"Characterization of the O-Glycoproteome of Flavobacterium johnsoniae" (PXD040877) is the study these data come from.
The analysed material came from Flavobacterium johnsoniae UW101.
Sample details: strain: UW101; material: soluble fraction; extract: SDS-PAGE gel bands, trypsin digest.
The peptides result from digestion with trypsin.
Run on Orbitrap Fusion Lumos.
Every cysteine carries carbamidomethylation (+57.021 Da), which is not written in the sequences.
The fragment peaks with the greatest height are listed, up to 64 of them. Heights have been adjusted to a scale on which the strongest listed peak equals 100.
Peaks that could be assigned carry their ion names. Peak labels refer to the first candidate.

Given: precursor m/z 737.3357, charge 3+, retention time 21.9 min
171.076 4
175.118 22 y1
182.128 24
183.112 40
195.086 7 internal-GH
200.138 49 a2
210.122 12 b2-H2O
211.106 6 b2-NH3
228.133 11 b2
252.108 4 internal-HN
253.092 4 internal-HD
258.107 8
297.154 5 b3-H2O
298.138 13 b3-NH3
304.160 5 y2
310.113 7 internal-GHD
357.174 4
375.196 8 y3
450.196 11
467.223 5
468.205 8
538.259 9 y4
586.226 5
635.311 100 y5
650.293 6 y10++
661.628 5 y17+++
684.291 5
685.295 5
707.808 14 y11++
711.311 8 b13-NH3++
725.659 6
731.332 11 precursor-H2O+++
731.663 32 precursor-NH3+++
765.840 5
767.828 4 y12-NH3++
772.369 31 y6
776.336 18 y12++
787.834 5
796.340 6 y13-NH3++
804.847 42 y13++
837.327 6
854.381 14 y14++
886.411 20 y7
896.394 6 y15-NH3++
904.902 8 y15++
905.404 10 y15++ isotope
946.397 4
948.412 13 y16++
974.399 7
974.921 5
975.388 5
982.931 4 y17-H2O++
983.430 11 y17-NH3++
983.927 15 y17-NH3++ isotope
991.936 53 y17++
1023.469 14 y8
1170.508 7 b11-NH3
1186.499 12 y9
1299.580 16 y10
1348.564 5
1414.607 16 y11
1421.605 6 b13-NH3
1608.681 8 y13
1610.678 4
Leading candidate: QVSSTVGHDLM(+31.99)HNHPYAER - good, 90%
Modified residues: dioxidation on M11
Calculated mass: 2208.9971 Da
Cleavages seen: 17 of 18
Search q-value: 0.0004
Protein match: GHMP kinase (Fjoh_1389, A5FK40)
Organism: Flavobacterium johnsoniae
Measured neutral mass: 2208.985 Da